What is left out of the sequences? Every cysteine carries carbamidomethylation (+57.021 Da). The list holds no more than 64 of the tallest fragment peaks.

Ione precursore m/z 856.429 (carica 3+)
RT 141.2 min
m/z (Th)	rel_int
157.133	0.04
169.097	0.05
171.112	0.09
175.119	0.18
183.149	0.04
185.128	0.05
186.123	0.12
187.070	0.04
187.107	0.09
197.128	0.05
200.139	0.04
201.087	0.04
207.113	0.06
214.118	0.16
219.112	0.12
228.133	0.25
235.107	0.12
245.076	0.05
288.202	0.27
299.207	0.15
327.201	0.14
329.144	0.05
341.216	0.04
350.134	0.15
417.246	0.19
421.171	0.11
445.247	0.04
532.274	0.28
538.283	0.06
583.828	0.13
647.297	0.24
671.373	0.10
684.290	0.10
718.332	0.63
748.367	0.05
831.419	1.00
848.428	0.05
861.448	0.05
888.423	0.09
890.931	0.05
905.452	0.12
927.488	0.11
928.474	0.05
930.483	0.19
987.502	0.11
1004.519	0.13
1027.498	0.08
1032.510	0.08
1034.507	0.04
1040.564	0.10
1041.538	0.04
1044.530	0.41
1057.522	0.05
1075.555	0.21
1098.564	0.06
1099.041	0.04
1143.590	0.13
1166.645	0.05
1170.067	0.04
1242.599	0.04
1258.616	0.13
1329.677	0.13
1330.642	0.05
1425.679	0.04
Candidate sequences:
1. VAGVLNYMGVAYADVNVLADDEIR - very strong, 99%
Backbone bonds with an ion: 19 of 23
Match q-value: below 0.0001
From protein: Glutaredoxin (SPO1868, Q5LSA0)
Taxon: Ruegeria pomeroyi
Observed mass: 2566.265 Da
Residues the ladder does not order: V1-A2, L5-M8
Interpreted peaks: y1 +R (175.119) | y2 +I (288.202) | y3 +E (417.246) | y4 +D (532.274) | y5 +D (647.297) | y6 +A (718.332) | y7 +L (831.419) | y8 +V (930.483) | y9 +N (1044.530) | y10 +V (1143.590) | y11 +D (1258.616) | y12 +A (1329.677) | b2 +VA (171.112) | b3 +G (228.133) | b4 +V (327.201) | b8 (848.428) | b9 +G (905.452) | b10 +V (1004.519) | b11 +A (1075.555) | y9-NH3 (1027.498) | b9-NH3 (888.423) | b10-NH3 (987.502) | a3 (200.139) | a4 (299.207) | int LA-CO (157.133) | int LA (185.128) | int VN-CO (186.123) | int AD (187.070) | int AY-CO (207.113) | int VN (214.118) | int AY (235.107) | int DE (245.076) | int DVN (329.144) | int AGVL (341.216) | int YAD (350.134) | int AYAD (421.171)

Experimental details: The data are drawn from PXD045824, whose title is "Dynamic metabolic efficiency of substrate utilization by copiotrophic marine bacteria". The study covers Alteromonas macleodii and Ruegeria pomeroyi DSS-3. Experimental condition: strain: DSS-3; material: cells; medium: acetate. Enzyme: trypsin. Measurements were performed with Orbitrap Fusion as the instrument.